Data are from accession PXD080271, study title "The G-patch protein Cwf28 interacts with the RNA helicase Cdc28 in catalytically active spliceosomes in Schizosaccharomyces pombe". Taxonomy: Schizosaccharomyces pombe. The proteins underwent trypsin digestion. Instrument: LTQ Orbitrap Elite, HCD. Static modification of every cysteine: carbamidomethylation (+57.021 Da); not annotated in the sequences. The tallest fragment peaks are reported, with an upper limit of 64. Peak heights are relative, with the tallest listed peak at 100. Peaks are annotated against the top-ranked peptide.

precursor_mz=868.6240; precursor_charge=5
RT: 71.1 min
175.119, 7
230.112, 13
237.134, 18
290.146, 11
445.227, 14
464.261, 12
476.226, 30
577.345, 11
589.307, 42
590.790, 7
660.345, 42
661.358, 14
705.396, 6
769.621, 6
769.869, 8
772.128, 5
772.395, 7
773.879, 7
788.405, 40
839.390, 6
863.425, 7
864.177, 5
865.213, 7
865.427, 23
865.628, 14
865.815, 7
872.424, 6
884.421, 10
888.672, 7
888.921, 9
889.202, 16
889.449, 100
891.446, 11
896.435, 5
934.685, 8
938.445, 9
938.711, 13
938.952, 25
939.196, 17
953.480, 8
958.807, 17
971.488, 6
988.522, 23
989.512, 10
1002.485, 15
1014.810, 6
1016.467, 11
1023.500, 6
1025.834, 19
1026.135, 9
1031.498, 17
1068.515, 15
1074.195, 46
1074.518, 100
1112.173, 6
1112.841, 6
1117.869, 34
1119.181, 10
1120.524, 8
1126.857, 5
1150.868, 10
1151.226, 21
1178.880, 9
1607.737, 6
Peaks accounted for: 175.119 is y1 +R | 290.146 is y2 +D | 476.226 is y3 +W | 589.307 is y4 +L | 660.345 is y5 +A | 788.405 is y6 +Q | 889.449 is y7 +T | 445.227 is y7++ | 988.522 is y8 +V | 237.134 is b2 +VH | 464.261 is b4 +NL | 577.345 is b5 +L | 705.396 is b7 +GA | 865.427 is b8 +C | 590.790 is b11++ +VDT | 958.807 is b26+++ | 1002.485 is b27+++ +M | 1031.498 is b28+++ +S | 1074.195 is b29+++ +Q | 1117.869 is b30+++ +M | 1150.868 is b31+++ +V | 872.424 is y7-NH3 | 971.488 is y8-NH3 | 865.213 is precursor-NH3^5 | 230.112 is internal TQ
Top candidate: VHNLLGACVDTLSSEGHLIACIRPMEMSQMVTQALWDR
Confidence: 0.90
Could also be: none found
Mods: only the fixed ones
Formula: C184H300N54O57S5
Calculated mass: 4338.0840 Da
Backbone bonds with an ion: 18 of 37
From protein: Pre-mRNA-splicing factor brr2 (brr2, Q9UT24)
Residues: 1955-1992
Species: Schizosaccharomyces pombe
Neutral mass: 4338.084 Da